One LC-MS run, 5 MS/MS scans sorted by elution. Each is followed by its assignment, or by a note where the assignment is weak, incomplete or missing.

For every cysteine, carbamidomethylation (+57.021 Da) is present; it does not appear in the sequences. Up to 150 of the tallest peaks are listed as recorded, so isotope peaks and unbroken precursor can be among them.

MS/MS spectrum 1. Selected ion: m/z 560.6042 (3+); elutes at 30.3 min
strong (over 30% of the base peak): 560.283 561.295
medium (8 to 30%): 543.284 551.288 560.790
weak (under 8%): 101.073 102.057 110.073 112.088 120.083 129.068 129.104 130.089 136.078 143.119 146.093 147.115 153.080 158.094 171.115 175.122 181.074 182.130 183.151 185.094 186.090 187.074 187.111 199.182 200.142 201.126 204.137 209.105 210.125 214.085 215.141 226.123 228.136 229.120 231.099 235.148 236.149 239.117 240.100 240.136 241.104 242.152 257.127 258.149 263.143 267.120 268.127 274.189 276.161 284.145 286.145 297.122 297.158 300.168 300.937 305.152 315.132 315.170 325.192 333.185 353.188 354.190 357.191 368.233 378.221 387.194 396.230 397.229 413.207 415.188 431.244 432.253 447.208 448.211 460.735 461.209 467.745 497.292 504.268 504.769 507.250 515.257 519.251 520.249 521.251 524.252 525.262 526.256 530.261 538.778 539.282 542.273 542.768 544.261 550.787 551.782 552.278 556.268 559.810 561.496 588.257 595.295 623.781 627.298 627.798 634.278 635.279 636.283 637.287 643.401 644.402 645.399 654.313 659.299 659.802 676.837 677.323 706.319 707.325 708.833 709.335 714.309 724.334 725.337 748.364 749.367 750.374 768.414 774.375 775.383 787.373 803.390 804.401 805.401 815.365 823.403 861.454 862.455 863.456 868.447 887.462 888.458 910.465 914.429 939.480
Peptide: VYVAANM[+15.9949]VTHEGDEK at M+1 - 99%
Assigned peaks: a2 (235.148), y1-H2O (129.104), imm(Y) (136.078), y1 (147.115), b2 (263.143), b10++ (551.782), y2 (276.161), y12++ (659.299), y2-H2O (258.149), y1-NH3 (130.089), y13++ (708.833), b10-H2O++ (542.768), imm(H) (110.073), imm(E) (102.057), y4 (448.211), y7 (815.365), y13++ isotope (709.335), y12++ isotope (659.802), y11++ (623.781), y13-CH4SO++ (676.837), VAA internal (242.152), AAN internal (257.127), a2 isotope (236.149), y6 (714.309), y10++ (588.257), y8 (914.429), y12-CH4SO++ isotope (627.798), y12-CH4SO++ (627.298)

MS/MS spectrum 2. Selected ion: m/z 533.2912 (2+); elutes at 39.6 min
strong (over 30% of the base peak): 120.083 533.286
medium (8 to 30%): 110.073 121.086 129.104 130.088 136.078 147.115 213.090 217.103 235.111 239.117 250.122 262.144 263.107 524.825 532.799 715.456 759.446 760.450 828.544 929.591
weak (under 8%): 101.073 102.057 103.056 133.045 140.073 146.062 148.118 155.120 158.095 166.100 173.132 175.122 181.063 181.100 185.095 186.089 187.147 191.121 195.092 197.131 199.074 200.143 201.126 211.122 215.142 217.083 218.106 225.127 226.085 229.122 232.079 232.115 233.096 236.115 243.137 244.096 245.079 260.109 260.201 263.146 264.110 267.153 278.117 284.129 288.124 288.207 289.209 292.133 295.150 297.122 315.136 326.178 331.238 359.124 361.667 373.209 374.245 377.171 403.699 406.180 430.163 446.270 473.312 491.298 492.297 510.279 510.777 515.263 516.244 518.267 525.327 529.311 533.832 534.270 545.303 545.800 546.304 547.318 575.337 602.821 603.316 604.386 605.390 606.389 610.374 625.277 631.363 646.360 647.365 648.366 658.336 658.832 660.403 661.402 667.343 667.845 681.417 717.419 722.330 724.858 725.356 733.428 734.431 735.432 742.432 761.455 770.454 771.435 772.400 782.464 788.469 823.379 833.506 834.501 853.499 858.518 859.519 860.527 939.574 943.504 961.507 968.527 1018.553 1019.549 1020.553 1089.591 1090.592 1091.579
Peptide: PDATAHVNLK - 60%
Assigned peaks: imm(H) (110.073), y1 (147.115), y1-H2O (129.104), b2 (213.090), y1-NH3 (130.088), a2 (185.095), y2 (260.201), y9 (968.527), b3 (284.129), y8 (853.499), y5 (610.374), y7 (782.464), b8++ (403.699), y6 (681.417), y3 (374.245), y1 isotope (148.118), y4 (473.312)

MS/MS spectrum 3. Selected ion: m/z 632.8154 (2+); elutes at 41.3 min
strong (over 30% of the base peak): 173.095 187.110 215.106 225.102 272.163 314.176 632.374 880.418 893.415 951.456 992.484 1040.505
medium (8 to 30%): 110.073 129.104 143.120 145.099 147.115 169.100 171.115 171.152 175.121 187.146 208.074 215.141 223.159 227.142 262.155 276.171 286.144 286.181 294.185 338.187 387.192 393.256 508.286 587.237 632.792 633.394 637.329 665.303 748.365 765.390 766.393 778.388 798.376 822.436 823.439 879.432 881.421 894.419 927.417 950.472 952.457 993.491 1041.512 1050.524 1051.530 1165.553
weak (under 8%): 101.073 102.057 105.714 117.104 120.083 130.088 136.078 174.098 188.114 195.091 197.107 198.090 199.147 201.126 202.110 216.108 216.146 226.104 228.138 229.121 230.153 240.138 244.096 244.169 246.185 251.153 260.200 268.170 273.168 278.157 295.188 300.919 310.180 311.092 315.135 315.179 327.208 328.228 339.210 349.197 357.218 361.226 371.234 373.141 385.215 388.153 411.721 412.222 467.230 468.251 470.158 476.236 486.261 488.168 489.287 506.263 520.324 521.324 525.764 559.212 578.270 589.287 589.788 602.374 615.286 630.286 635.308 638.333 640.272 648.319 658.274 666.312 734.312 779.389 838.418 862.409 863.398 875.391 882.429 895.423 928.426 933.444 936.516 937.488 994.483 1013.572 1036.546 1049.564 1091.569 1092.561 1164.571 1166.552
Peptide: VDVAN[+0.9840]QEDVFK - 99%
Precursor error: +14.2 ppm
Assigned peaks: b2 (215.106), y8 (951.456), y7 (880.418), b3 (314.176), a2 (187.110), y8 isotope (952.457), y6 (765.390), y7 isotope (881.421), y2 (294.185), y9 (1050.524), y1 (147.115), y1-H2O (129.104), y5 (637.329), y10 (1165.553), y3 (393.256), y4 (508.286), DVA internal (286.144), y6-NH3 (748.365), a3 (286.181), y9 isotope (1051.530), y6 isotope (766.393), y1-NH3 (130.088), imm(F) (120.083), N[+0.9840]QED internal (488.168), y10 isotope (1166.552), b3 isotope (315.179), imm(Q) (101.073), b4 (385.215), y8++ (476.236), y8-H2O (933.444), b2 isotope (216.108), a4 (357.218), y8-H2O++ (467.230), y5 isotope (638.333), y7-NH3 (863.398), AN[+0.9840]Q internal (315.135), y7-H2O (862.409), y7 2nd isotope (882.429), y9++ (525.764), y2 isotope (295.188), imm(E) (102.057), N[+0.9840]QE internal (373.141), a2 isotope (188.114)

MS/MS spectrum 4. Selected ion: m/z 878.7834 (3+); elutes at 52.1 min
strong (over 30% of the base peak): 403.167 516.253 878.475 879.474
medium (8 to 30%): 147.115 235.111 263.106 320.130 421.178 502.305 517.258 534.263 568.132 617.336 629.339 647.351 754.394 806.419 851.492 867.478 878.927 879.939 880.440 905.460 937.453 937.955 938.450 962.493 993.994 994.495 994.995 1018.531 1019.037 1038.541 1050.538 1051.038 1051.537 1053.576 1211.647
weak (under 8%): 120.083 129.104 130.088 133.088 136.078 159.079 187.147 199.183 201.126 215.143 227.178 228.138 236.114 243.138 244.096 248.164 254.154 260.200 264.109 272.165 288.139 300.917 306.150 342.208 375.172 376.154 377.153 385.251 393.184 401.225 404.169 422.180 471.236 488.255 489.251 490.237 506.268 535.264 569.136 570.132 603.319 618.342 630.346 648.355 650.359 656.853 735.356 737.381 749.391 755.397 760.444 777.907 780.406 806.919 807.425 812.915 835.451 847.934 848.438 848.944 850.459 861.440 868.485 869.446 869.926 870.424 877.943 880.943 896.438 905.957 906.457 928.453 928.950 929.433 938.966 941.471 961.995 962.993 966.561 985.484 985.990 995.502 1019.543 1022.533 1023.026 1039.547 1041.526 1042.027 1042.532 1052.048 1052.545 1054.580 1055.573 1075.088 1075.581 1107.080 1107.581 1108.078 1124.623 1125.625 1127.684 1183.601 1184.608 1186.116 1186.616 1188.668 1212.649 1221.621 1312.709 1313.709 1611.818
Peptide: DFGTIIIDM[+15.9949]GGGQTSASVIHDNQLK at M+1 - 99%
Assigned peaks: b4-H2O (403.167), b5-H2O (516.253), a2 (235.111), y20++ isotope (1051.038), y19++ (993.994), b4 (421.178), y18++ (937.453), y19++ isotope (994.495), y20++ (1050.538), y6 (754.394), b2 (263.106), y18++ isotope (937.955), y16++ (806.419), b5 (534.263), y20++ 2nd isotope (1051.537), y7 (867.478), b3 (320.130), y19++ 2nd isotope (994.995), y9 (1053.576), y18++ 2nd isotope (938.450), b6 (647.351), y19-CH4SO++ isotope (962.493), y1 (147.115), b6-H2O (629.339), y11 (1211.647), b5-H2O isotope (517.258), y20-CH4SO++ isotope (1019.037), y4 (502.305), y20-CH4SO++ (1018.531), y5 (617.336), II-CO internal (199.183), y6 isotope (755.397), GTI-H2O internal (254.154), b4-H2O isotope (404.169), y12 (1312.709), y16++ isotope (806.919), y1-H2O (129.104), II internal (227.178), y9 isotope (1054.580), y19-CH4SO++ (961.995), y7 isotope (868.485), b4 isotope (422.180), imm(F) (120.083), y16++ 2nd isotope (807.425), y2 (260.200), y12 isotope (1313.709), TI internal (215.143), y15++ (777.907), y11 isotope (1212.649), y18-H2O++ isotope (928.950), y10 (1124.623), GTI internal (272.165), y21++ (1107.080), y21++ 2nd isotope (1108.078), y20++ 3rd isotope (1052.048), b6-H2O isotope (630.346), y21++ isotope (1107.581), a5 (506.268), b5 isotope (535.264), FGT-H2O internal (288.139), TI-CO internal (187.147), GTII internal (385.251), y20-CH4SO++ 2nd isotope (1019.543), y19-NH3++ isotope (985.990), b6 isotope (648.355), y19-CH4SO++ 2nd isotope (962.993), y19-NH3++ (985.484), y14++ (749.391), a4 (393.184), y10 isotope (1125.625), GT internal (159.079), y18-H2O++ (928.453), y16 (1611.818), y1-NH3 (130.088), y12++ (656.853), y20-H2O++ isotope (1042.027), y20-H2O++ 2nd isotope (1042.532), a2 isotope (236.114), IID internal (342.208), y19++ 3rd isotope (995.502), FGT internal (306.150), b2 isotope (264.109), y20-H2O++ (1041.526), y5 isotope (618.342), y7-NH3 (850.459)

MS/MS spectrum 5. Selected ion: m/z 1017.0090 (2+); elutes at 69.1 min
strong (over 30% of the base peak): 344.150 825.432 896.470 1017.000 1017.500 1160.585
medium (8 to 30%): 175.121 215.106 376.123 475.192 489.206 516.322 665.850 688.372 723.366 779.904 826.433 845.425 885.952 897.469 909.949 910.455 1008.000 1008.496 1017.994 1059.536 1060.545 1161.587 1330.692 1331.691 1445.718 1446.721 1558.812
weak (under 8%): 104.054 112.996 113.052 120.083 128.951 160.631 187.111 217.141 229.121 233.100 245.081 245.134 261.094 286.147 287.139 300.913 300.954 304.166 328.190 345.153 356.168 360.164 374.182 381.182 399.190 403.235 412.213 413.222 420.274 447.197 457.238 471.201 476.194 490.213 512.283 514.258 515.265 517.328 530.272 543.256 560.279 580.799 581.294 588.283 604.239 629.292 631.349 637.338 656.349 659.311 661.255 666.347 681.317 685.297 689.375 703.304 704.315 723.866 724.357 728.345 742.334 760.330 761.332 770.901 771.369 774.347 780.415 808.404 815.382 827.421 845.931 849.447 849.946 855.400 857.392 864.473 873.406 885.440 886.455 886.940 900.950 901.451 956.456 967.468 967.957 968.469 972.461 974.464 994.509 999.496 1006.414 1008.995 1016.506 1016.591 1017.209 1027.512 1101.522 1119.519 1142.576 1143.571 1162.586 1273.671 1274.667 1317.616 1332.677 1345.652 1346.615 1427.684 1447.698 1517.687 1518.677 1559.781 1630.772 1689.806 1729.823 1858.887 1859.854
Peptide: VDEMLDGLTYAHGDLVER - 90%
Precursor error: +22.8 ppm
Assigned peaks: precursor++ (1017.000), precursor++ isotope (1017.500), y10 (1160.585), b3 (344.150), y7 (825.432), y8 (896.470), y13 (1445.718), y12 (1330.692), y6 (688.372), y9 (1059.536), y12++ (665.850), y4 (516.322), y10 isotope (1161.587), b4 (475.192), y13 isotope (1446.721), y1 (175.121), precursor-H2O++ (1008.000), precursor-H2O++ isotope (1008.496), b2 (215.106), precursor++ 2nd isotope (1017.994), y12 isotope (1331.691), DEM internal (376.123), y14++ (779.904), y16++ (909.949), y9 isotope (1060.545), y14 (1558.812), y16++ isotope (910.455), y7 isotope (826.433), y15++ (845.425), y13++ (723.366), DEML internal (489.206), y8 isotope (897.469), y12++ isotope (666.347), y11 (1273.671), b6 (703.304), b7 (760.330), y2 (304.166), y6 isotope (689.375), b5 (588.283), y17++ (967.468), b8 (873.406), y15++ isotope (845.931), y5 (631.349), y3 (403.235), a5 (560.279), y10++ (580.799), DE internal (245.081), y13++ isotope (723.866), b9-H2O (956.456), MLD internal (360.164), y11 isotope (1274.667), y16-H2O++ (900.950), y16-H2O++ isotope (901.451), b3 isotope (345.153), b14 (1517.687), EML internal (374.182), EM internal (261.094), a4 (447.197), y9++ (530.272), precursor-H2O++ 2nd isotope (1008.995), b6-H2O (685.297), b9 (974.464), y10 2nd isotope (1162.586), EM-CO internal (233.100), y4 isotope (517.328), DLVE internal (457.238), a2 (187.111), LD internal (229.121), y10-H2O isotope (1143.571), y11++ (637.338), b7 isotope (761.332), b10-H2O (1119.519), y10-H2O (1142.576), EML-H2O internal (356.168), b16 (1729.823), b15 (1630.772), b4 isotope (476.194), b8-H2O (855.400), ML internal (245.134), DEML internal isotope (490.213), ML-CO internal (217.141), y14-H2O++ (770.901), DLV internal (328.190), imm(M) (104.054), y2-NH3 (287.139), y7-NH3 (808.404), b17 (1858.887)

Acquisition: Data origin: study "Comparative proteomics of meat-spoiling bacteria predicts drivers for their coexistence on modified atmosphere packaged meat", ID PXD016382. Conditions of this sample: material: bacterial cells; medium: meat simulation medium; time: exponential growth phase. The protease here was trypsin. Fragmentation: HCD; instrument: Q Exactive HF-X.